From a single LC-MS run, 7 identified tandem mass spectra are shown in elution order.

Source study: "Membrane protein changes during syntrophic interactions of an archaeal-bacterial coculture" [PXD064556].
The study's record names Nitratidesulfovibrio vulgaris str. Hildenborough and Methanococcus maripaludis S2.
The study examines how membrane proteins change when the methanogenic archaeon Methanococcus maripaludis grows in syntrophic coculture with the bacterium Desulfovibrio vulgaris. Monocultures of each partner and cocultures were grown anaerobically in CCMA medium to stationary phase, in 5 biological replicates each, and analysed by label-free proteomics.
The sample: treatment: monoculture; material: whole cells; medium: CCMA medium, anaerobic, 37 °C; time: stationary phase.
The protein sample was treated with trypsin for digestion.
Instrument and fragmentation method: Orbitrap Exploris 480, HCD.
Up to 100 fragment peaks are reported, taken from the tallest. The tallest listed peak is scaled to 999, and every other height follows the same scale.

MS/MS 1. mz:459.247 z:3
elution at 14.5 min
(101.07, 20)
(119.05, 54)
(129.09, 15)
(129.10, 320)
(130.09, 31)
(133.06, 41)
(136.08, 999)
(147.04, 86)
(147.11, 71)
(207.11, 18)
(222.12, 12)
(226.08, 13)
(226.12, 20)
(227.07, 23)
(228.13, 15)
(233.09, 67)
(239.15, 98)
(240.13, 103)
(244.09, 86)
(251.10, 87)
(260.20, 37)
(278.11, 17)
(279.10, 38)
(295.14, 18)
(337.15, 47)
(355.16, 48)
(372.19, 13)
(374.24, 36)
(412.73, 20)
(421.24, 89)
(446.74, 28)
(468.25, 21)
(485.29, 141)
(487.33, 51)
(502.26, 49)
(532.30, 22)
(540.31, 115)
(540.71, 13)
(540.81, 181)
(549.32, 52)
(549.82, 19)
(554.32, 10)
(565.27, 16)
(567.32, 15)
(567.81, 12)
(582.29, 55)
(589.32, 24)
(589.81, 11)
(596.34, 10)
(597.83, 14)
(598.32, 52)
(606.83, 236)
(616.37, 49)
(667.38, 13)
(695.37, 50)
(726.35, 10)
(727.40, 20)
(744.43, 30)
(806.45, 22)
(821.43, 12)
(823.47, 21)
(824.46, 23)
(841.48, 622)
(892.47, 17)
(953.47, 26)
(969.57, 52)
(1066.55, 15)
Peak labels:
101.07,imm Q
129.10,y(1)-H2O
130.09,y(1)-NH3
136.08,imm Y
147.11,y(1)
226.12,int PQ
228.13,int LN
244.09,int DQ
251.10,a(2)
260.20,y(2)
279.10,b(2)
337.15,int PQE-H2O
355.16,int PQE
372.19,int DQK
374.24,y(3)
412.73,y(7)-NH3++
421.24,y(7)++
468.25,int PQEL
485.29,y(8)++
487.33,y(4)
540.31,y(9)-H2O++
540.81,y(9)-NH3++
549.32,y(9)++
582.29,int PQELN
597.83,y(10)-H2O++
598.32,y(10)-NH3++
606.83,y(10)++
616.37,y(5)
695.37,int PQELNI
727.40,y(6)-NH3
744.43,y(6)
823.47,y(7)-H2O
824.46,y(7)-NH3
841.48,y(7)
969.57,y(8)
Peptide: YDQKPQELNIK
Conf.: 99%
Taxon: Methanococcus maripaludis

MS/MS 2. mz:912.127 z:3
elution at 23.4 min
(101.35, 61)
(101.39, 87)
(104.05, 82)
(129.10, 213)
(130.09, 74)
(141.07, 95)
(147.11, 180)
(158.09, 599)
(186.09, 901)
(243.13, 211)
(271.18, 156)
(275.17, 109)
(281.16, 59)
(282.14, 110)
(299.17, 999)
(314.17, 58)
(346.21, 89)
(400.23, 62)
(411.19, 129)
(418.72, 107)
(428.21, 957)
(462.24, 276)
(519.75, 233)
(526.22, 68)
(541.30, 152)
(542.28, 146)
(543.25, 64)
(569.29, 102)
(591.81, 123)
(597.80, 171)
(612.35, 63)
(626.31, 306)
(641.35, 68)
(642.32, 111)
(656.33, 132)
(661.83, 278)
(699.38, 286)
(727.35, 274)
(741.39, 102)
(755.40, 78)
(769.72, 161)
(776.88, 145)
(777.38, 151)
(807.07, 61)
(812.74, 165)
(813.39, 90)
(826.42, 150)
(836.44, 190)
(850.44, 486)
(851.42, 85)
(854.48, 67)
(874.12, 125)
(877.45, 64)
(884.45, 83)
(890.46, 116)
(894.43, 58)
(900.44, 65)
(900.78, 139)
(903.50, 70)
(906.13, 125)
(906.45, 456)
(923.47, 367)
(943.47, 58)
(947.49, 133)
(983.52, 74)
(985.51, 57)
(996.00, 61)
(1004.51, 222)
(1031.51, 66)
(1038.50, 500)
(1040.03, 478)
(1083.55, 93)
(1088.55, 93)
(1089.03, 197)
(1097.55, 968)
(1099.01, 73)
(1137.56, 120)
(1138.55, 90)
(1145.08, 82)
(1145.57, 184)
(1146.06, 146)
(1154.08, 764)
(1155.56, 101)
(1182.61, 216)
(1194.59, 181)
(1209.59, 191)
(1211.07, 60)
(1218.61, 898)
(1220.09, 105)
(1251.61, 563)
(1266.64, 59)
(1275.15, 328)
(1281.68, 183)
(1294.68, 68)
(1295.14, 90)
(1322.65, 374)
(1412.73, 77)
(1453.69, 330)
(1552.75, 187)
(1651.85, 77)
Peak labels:
104.05,imm M
129.10,y(1)-H2O
130.09,y(1)-NH3
147.11,y(1)
158.09,a(2)
186.09,b(2)
243.13,int LE
271.18,a(3)
275.17,y(3)
281.16,b(3)-H2O
282.14,b(3)-NH3
299.17,b(3)
314.17,int ALE
346.21,y(4)
411.19,b(4)-NH3
418.72,y(8)++
428.21,b(4)
462.24,y(9)++
519.75,y(10)++
541.30,b(5)
542.28,b(10)++
569.29,y(11)++
591.81,b(11)++
597.80,y(12)++
612.35,y(6)
626.31,y(13)++
641.35,b(12)++
656.33,b(6)
661.83,y(14)++
699.38,y(7)
776.88,y(16)++
777.38,y(16)++ isotope
812.74,y(24)+++
826.42,y(17)++
836.44,y(8)
850.44,y(25)+++
874.12,y(26)+++
890.46,y(18)++
906.13,precursor-H2O+++
906.45,b(18)++
923.47,y(9)
947.49,y(19)++
996.00,y(20)-NH3++
1004.51,y(20)++
1031.51,y(21)-NH3++
1038.50,y(10)
1040.03,y(21)++
1083.55,b(10)
1089.03,y(22)-NH3++
1097.55,y(22)++
1137.56,y(11)
1138.55,b(22)++
1145.08,y(23)-H2O++
1145.57,y(23)-NH3++
1154.08,y(23)++
1182.61,b(11)
1194.59,y(12)
1209.59,y(24)-H2O++
1218.61,y(24)++
1251.61,y(13)
1266.64,y(25)-NH3++
1275.15,y(25)++
1281.68,b(12)
1322.65,y(14)
1412.73,b(13)
1453.69,y(15)
1552.75,y(16)
Peptide: NALEIDANNKVVMAGGVDSHSH[Oxidation]IAGAK
Conf.: 99%
Taxon: Methanococcus maripaludis

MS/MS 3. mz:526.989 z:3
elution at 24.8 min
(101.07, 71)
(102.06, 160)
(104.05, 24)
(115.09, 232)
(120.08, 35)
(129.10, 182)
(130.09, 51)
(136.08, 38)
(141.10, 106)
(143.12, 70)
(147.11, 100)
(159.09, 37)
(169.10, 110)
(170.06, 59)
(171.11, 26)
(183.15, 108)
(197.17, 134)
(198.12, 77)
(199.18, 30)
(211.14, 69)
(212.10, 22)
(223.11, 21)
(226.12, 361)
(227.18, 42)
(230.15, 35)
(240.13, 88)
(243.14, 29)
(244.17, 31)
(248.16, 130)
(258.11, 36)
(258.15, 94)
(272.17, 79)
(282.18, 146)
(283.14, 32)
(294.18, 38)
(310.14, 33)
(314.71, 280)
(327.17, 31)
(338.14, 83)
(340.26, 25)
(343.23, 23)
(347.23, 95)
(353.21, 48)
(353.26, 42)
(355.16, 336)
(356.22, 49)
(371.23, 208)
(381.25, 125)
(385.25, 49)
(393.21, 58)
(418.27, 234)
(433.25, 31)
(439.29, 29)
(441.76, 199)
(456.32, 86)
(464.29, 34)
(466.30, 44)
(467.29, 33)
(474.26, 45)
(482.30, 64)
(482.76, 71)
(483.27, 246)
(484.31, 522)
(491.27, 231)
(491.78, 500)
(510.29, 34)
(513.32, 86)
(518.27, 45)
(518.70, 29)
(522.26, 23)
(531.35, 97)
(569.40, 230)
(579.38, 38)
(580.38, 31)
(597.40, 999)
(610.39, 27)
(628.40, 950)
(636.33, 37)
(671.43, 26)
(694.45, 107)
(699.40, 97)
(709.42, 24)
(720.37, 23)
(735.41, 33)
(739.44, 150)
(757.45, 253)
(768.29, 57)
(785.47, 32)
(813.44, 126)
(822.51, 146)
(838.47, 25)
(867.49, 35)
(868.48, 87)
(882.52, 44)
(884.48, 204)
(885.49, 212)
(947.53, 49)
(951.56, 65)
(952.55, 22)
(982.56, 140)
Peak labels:
101.07,imm Q
102.06,imm E
129.10,y(1)-H2O
130.09,y(1)-NH3
143.12,int AV-CO
147.11,y(1)
171.11,int AV
183.15,int IP-CO
198.12,int PQ-CO
199.18,int II-CO
211.14,int IP
226.12,int PQ
227.18,int II
230.15,a(2)
240.13,b(2)-H2O
243.14,int EI
248.16,y(2)
258.11,int QE
258.15,b(2)
282.18,int PIA
314.71,y(6)++
340.26,int III
343.23,a(3)
347.23,y(3)
355.16,int PQE
371.23,b(3)
381.25,int PIAV
418.27,y(4)
456.32,a(4)
466.30,b(4)-H2O
467.29,b(4)-NH3
482.30,int PIAVT
483.27,y(9)-NH3++
484.31,b(4)
491.78,y(9)++
531.35,y(5)
569.40,a(5)
579.38,b(5)-H2O
597.40,b(5)
610.39,y(6)-H2O
628.40,y(6)
636.33,int PQEPIA
694.45,b(6)
739.44,y(7)-H2O
757.45,y(7)
822.51,b(7)
867.49,y(8)-H2O
868.48,y(8)-NH3
951.56,b(8)
982.56,y(9)
Peptide: KEIIIPQEPIAVTK
Conf.: 99%
Taxon: Methanococcus maripaludis

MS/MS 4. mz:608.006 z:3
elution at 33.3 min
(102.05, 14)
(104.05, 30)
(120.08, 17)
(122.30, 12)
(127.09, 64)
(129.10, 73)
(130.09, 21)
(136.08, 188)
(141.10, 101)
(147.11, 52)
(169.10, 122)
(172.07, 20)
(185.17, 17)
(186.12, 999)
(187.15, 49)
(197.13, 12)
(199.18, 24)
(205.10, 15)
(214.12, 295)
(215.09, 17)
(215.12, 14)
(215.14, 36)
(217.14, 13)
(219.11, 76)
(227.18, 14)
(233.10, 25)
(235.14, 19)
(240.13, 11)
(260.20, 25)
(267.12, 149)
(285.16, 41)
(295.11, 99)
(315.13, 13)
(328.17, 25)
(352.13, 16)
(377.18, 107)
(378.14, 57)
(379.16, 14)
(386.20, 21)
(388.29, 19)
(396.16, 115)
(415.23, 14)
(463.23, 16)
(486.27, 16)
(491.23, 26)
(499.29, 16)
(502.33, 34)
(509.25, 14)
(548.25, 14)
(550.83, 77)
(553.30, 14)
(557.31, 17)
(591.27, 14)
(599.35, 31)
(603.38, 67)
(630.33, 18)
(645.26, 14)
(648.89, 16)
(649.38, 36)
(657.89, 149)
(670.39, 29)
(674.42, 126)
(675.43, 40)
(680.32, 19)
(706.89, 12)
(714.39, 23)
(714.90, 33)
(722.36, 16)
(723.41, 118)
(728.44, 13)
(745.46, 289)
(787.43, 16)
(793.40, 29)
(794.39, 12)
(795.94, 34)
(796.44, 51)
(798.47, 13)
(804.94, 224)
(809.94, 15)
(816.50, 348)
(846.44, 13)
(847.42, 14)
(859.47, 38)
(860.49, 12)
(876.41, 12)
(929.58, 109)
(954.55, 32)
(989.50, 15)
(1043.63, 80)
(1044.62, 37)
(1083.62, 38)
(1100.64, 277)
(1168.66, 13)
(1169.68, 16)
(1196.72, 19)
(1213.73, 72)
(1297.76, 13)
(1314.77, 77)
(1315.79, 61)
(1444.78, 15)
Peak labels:
104.05,imm M
129.10,y(1)-H2O
130.09,y(1)-NH3
136.08,imm Y
147.11,y(1)
172.07,int GN
186.12,a(2)
187.15,int TL-CO
197.13,int TL-H2O
205.10,int MT-CO
214.12,b(2)
215.09,int MT-H2O
215.14,int TL
233.10,int MT
260.20,y(2)
267.12,int YM-CO
285.16,int LGN
295.11,int YM
377.18,b(3)
386.20,int TLGN
388.29,y(3)
396.16,int YMT
415.23,int ATNK
502.33,y(4)
550.83,y(11)++
603.38,y(5)
648.89,y(13)-H2O++
649.38,y(13)-NH3++
657.89,y(13)++
674.42,y(6)
714.90,y(14)-NH3++
723.41,y(14)++
728.44,y(7)-NH3
745.46,y(7)
795.94,y(15)-H2O++
796.44,y(15)-H2O++ isotope
804.94,y(15)++
816.50,y(8)
929.58,y(9)
1043.63,y(10)
1083.62,y(11)-NH3
1100.64,y(11)
1213.73,y(12)
1314.77,y(13)
Peptide: NVYMTLGNLAAATNKIK
Conf.: 99%
Taxon: Methanococcus maripaludis

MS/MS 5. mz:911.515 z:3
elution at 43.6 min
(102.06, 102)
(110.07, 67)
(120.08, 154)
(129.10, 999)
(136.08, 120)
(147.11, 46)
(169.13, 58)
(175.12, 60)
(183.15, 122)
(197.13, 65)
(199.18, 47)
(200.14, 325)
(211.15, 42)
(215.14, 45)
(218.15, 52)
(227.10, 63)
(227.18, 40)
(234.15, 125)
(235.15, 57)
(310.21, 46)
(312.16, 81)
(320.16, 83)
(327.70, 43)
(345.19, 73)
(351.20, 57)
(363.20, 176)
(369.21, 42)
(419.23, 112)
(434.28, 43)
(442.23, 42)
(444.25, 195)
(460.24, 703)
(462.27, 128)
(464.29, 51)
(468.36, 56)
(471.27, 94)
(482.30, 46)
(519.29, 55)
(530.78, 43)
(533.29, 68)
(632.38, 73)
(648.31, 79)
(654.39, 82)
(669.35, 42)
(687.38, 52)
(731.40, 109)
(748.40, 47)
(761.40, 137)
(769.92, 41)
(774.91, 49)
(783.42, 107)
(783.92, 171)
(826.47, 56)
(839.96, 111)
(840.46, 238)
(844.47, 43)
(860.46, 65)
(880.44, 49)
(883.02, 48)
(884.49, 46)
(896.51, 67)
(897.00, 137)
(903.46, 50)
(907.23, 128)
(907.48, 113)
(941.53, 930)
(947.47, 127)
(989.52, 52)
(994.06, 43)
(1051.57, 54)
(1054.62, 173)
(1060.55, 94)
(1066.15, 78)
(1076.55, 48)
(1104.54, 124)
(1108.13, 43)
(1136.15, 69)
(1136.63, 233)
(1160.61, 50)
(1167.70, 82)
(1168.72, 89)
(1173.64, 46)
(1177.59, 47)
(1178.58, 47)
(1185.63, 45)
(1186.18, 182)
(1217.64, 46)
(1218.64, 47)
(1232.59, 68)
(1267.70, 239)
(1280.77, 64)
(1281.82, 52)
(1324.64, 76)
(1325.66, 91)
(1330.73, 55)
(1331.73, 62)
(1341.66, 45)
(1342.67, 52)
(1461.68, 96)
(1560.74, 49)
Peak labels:
102.06,imm E
120.08,imm F
129.10,y(1)-H2O
136.08,imm Y
147.11,y(1)
200.14,b(2)
234.15,y(2)
320.16,int YVG
345.19,b(3)-H2O
363.20,b(3)
369.21,int PLGT
434.28,a(4)
442.23,y(4)-H2O
460.24,y(4)
462.27,b(4)
468.36,int KLLI
471.27,y(9)++
482.30,int PLGTI
519.29,b(5)
632.38,b(6)
731.40,y(7)
774.91,b(14)-NH3++
783.42,b(14)++
783.92,b(14)++ isotope
826.47,y(8)-H2O
839.96,b(15)++
844.47,y(8)
896.51,b(16)++
897.00,b(16)++ isotope
941.53,y(9)
947.47,b(9)
1054.62,y(10)
1136.15,y(21)++
1167.70,y(11)
1177.59,b(11)
1280.77,y(12)
1324.64,b(12)
Peptide: AKYVGLDAEETFKLLIPLGTIPESK
Conf.: 99%
Taxon: Methanococcus maripaludis

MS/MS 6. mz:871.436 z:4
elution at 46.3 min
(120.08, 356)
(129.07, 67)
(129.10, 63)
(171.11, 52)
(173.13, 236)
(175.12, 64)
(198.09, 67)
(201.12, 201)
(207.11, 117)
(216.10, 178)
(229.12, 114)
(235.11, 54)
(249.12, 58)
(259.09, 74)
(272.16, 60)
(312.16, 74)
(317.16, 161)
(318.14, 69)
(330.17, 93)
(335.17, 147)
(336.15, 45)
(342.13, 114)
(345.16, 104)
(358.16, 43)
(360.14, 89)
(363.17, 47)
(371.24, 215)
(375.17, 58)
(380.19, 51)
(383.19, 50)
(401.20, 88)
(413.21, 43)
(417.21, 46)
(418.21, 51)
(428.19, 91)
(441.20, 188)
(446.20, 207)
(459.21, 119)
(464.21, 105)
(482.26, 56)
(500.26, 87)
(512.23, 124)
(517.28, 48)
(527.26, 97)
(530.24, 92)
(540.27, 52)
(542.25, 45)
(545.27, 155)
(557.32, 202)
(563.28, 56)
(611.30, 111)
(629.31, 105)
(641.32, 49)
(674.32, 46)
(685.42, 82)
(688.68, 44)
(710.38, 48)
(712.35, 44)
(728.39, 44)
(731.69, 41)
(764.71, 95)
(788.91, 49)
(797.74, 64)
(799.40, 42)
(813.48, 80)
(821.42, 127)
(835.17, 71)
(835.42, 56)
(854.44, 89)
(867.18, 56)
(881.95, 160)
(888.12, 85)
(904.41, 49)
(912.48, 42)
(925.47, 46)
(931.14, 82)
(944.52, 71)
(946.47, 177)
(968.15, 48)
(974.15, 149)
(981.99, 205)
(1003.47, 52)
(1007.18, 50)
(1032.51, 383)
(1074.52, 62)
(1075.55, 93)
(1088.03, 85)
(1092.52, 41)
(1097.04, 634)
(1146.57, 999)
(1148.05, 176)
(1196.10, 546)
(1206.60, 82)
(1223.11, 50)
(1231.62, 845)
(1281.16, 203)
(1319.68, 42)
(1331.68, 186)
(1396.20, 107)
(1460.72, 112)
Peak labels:
120.08,imm F
129.07,b(2)
171.11,int VA
173.13,int TV-CO
175.12,y(1)
198.09,b(3)-H2O
201.12,int TV
207.11,int SF-CO
216.10,b(3)
229.12,int VE
235.11,int SF
249.12,int FT
259.09,int EE
272.16,int TVA
312.16,int TVE-H2O
318.14,int SFT-H2O
330.17,int TVE
335.17,a(4)
336.15,int SFT
342.13,int EET-H2O
345.16,b(4)-H2O
358.16,int VEE
360.14,int EET
363.17,b(4)
371.24,y(3)
446.20,b(5)-H2O
459.21,int TVEE
464.21,b(5)
545.27,b(6)-H2O
557.32,y(4)
563.28,b(6)
674.32,b(7)-H2O
685.42,y(5)
688.68,y(17)+++
731.69,y(18)+++
764.71,y(19)+++
788.91,y(12)++
797.74,y(20)+++
813.48,y(6)
821.42,y(21)+++
854.44,y(22)+++
867.18,precursor-NH3++++
881.95,y(14)++
888.12,y(23)+++
904.41,b(9)-H2O
931.14,y(24)+++
944.52,y(7)
946.47,y(15)++
974.15,y(25)+++
981.99,y(16)++
1003.47,b(10)-H2O
1007.18,y(26)+++
1032.51,y(17)++
1074.52,b(11)-H2O
1075.55,y(8)
1088.03,y(18)-H2O++
1092.52,b(11)
1097.04,y(18)++
1146.57,y(19)++
1196.10,y(20)++
1206.60,y(9)
1223.11,y(21)-NH3++
1231.62,y(21)++
1281.16,y(22)++
1319.68,y(10)
1331.68,y(23)++
1396.20,y(24)++
1460.72,y(25)++
Peptide: AGSFTVEETVAVVETAEGEKEIMMMQKWPVR
Conf.: 99%
Taxon: Methanococcus maripaludis

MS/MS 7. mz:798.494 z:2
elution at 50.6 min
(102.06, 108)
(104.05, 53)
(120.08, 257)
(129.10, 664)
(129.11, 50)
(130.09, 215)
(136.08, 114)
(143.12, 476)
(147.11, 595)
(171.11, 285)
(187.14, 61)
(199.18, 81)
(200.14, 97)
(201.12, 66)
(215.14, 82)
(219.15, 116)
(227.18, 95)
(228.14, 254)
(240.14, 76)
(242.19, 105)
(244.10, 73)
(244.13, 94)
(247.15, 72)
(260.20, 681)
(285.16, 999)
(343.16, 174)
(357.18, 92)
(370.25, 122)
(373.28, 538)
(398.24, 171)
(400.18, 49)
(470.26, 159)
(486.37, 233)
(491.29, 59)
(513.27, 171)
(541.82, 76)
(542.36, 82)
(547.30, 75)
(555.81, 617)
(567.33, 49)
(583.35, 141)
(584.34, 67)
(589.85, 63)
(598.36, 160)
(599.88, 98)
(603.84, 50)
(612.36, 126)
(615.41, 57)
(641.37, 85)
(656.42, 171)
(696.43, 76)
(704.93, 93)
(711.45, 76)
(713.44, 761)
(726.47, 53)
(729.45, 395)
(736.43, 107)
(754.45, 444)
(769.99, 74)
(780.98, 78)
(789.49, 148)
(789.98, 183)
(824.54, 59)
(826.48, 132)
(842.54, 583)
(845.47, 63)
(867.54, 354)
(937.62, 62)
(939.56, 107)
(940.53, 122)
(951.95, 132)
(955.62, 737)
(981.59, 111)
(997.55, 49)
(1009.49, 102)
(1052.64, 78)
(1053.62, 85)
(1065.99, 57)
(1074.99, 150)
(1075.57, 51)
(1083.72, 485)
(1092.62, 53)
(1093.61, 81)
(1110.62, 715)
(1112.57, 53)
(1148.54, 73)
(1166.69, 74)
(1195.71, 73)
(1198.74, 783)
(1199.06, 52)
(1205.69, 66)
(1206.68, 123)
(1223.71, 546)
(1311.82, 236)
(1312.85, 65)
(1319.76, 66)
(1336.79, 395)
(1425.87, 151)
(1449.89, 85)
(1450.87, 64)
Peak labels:
102.06,imm E
129.10,y(1)-H2O
130.09,y(1)-NH3
143.12,a(2)
147.11,y(1)
171.11,b(2)
199.18,int LI-CO
200.14,int IN-CO
227.18,int LI
228.14,int IN
242.19,y(2)-H2O
244.10,int NE
244.13,int DK
260.20,y(2)
285.16,b(3)
343.16,int NLD
357.18,int INE
370.25,a(4)
373.28,y(3)
398.24,b(4)
486.37,y(4)
491.29,b(9)++
513.27,b(5)
542.36,y(9)++
547.30,b(10)-NH3++
555.81,b(10)++
599.88,y(10)++
603.84,b(11)-NH3++
612.36,b(11)++
615.41,y(5)
641.37,b(6)
656.42,y(11)++
704.93,y(12)-NH3++
711.45,y(6)-H2O
713.44,y(12)++
729.45,y(6)
736.43,b(7)-H2O
754.45,b(7)
769.99,y(13)++
789.49,precursor-H2O++
789.98,precursor-NH3++
842.54,y(7)
867.54,b(8)
937.62,y(8)-H2O
955.62,y(8)
981.59,b(9)
1083.72,y(9)
1092.62,b(10)-H2O
1110.62,b(10)
1195.71,a(11)
1198.74,y(10)
1205.69,b(11)-H2O
1206.68,b(11)-NH3
1223.71,b(11)
1311.82,y(11)
1319.76,b(12)-NH3
1336.79,b(12)
1425.87,y(12)
Peptide: GINLDKLINEILLK
Conf.: 99%
Taxon: Methanococcus maripaludis